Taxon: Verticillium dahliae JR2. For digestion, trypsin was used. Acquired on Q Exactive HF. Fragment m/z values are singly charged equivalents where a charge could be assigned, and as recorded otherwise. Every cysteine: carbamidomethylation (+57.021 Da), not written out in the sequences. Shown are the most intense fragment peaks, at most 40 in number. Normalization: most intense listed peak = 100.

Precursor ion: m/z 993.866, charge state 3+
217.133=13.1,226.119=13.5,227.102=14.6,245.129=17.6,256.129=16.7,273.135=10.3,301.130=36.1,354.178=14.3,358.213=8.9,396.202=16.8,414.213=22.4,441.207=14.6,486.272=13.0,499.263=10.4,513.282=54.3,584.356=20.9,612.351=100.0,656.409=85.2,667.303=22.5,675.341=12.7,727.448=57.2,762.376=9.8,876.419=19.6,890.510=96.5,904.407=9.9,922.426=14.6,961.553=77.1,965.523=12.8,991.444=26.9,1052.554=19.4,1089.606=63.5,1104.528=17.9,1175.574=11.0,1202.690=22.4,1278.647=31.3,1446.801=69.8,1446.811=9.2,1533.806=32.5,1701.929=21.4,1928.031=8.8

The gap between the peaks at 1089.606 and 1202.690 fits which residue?
The gap equals 113.084 and corresponds to leucine or isoleucine (L/I), which has a residue mass of 113.084.

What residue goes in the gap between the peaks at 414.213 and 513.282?
Observed 99.069, residue mass 99.068, matched to valine (V).

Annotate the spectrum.
656.409 y(6) | 727.448 y(7) | 890.510 y(8) | 961.553 y(9) | 1089.606 y(10) | 1202.690 y(11) | 1446.811 y(13) | 1701.929 y(16) | 1928.031 y(18) | 301.130 b(2) | 414.213 b(3) | 513.282 b(4) | 612.351 b(5) | 965.523 b(8) | 1052.554 b(9) | 1278.647 b(11) | 396.202 b(3)-H2O | 273.135 a(2) | 584.356 a(5) | 217.133 internal-PF-CO | 226.119 internal-PQ | 227.102 internal-PE | 245.129 internal-PF | 256.129 internal-PAS | 354.178 internal-PQQ | 358.213 internal-PFL | 441.207 internal-PQQS | 486.272 internal-PFLQ | 667.303 internal-PQQSPE

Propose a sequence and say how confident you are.
HYIVVPQQSPEPASPFLQAYAPSLLAR
Conf.: confident, 99%
Other possibilities: n/a

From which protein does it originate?
Subunit of the RNA polymerase II mediator complex (BJF96_g8644, A0AA45AIL4), residues 79 to 105.

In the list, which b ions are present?
b2, b3, b4, b5, b8, b9 and b11.

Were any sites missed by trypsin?
Zero missed sites.

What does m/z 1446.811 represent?
The identity of the m/z 1446.811 peak is y(13): the last 13 residues (PFLQAYAPSLLAR), charge 1+.